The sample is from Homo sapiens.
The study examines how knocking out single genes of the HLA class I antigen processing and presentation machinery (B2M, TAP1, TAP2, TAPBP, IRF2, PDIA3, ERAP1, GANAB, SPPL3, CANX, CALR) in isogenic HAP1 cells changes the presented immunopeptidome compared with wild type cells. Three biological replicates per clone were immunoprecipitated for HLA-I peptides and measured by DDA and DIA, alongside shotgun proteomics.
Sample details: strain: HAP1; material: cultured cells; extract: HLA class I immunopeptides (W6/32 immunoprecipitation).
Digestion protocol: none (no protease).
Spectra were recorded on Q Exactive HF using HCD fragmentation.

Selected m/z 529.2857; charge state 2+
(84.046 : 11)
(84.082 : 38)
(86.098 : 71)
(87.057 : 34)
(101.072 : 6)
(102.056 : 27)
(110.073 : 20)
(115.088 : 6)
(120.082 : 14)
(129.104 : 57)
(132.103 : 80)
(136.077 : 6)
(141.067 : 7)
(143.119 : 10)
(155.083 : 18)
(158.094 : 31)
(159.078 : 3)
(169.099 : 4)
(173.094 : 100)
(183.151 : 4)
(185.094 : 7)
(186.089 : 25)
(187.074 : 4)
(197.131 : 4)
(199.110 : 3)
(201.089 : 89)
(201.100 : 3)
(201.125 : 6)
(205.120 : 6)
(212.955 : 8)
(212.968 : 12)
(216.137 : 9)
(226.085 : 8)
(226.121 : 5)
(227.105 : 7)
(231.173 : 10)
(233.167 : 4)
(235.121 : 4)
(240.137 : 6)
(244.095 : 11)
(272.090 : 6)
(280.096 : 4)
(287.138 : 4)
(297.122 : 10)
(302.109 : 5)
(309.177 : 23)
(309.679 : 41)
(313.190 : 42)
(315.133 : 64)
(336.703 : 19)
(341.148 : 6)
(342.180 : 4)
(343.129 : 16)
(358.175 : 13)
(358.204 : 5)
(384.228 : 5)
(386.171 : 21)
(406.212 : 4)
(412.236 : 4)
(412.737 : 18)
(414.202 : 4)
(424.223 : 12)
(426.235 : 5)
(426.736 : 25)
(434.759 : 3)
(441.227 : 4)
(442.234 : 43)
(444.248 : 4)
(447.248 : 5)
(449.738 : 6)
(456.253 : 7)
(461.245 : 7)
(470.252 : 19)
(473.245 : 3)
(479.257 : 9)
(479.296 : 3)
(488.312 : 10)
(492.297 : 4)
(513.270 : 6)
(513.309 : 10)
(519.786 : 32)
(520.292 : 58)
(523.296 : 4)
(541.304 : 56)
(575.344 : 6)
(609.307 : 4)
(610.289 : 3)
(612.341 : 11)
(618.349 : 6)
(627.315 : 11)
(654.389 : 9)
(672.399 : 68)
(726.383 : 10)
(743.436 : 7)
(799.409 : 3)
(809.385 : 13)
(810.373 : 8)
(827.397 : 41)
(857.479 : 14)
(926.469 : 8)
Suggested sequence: AENAPSKEVL
Confidence in the match: 99%
Other contenders: n/a
Modifications: none; Formula: C45H76N12O17; Theoretical neutral mass: 1056.5451 Da; Precursor mass error: +11.1 ppm; Source protein: Neutral amino acid transporter B(0) (SLC1A5, Q15758); Residues: 172-181; Organism: Homo sapiens; Observed mass: 1056.557 Da; Residues whose order the peaks leave open: A1-E2, K7-E8
Matched peaks:
84.046: imm E-18
84.082: imm K-17
86.098: imm L/I
87.057: imm N
102.056: imm E
132.103: y1
158.094: internal NA-28
169.099: internal AP
173.094: a2
185.094: internal PS
186.089: internal NA
201.089: b2
216.137: internal SK
226.085: internal EN-18
231.173: y2
244.095: internal EN
287.138: a3
297.122: b3-18
313.190: internal PSK
315.133: b3
336.703: y6^2+
358.175: a4
384.228: internal APSK
386.171: b4
414.202: b8^2+
442.234: internal PSKE
444.248: internal SKEV
488.312: y4
541.304: internal PSKEV
575.344: y5
654.389: y6-18
672.399: y6
743.436: y7
799.409: a8
809.385: b8-18
810.373: b8-17
827.397: b8
857.479: y8
926.469: b9